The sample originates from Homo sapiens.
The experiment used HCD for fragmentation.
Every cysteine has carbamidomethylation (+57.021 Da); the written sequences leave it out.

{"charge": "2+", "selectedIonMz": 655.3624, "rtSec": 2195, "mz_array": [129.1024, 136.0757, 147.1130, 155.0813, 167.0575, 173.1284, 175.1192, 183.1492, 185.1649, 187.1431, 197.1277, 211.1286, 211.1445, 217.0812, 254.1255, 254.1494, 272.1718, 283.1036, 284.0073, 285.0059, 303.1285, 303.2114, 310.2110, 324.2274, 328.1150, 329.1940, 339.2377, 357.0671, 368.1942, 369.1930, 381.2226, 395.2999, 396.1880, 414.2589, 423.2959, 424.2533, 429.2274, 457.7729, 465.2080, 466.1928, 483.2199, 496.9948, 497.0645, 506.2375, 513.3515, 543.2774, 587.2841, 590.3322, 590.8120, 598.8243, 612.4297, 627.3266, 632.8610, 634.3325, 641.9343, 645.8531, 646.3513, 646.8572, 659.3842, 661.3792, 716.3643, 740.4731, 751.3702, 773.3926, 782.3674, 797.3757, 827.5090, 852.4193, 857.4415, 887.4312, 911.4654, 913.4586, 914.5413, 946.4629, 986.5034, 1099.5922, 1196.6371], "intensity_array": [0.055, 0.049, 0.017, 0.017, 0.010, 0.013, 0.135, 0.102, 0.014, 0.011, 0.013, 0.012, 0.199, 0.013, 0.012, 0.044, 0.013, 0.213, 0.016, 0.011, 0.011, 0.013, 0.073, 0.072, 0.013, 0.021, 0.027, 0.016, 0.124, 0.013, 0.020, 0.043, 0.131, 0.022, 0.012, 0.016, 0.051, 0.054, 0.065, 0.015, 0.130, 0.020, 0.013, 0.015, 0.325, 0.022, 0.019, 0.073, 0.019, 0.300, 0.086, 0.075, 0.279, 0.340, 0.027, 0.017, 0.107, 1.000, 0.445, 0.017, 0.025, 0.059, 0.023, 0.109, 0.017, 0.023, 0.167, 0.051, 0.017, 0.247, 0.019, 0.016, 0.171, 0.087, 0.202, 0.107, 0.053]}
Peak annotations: internal GP at 155.0813, y(1) at 175.1192, a(2) at 183.1492, b(2) at 211.1445, y(2) at 272.1718, internal PLV at 310.2110, b(3) at 324.2274, y(3) at 329.1940, a(4) at 395.2999, b(4) at 423.2959, internal PLVN at 424.2533, y(12)++ at 598.8243, prec-NH3++ at 646.8572, y(7) at 716.3643, y(8) at 773.3926, y(9) at 887.4312, y(10) at 986.5034, y(11) at 1099.5922, y(12) at 1196.6371
Best hit: IPLVNGGTTQGPR
Assignment confidence: strong
Modifications: none; Share of listed intensity explained: 42%; Source protein: Mitochondrial Rho GTPase 2 (RHOT2, Q8IXI1); Location: 98-110; Neutral mass: 1308.710 Da; Residues the ladder does not order: G7-Q10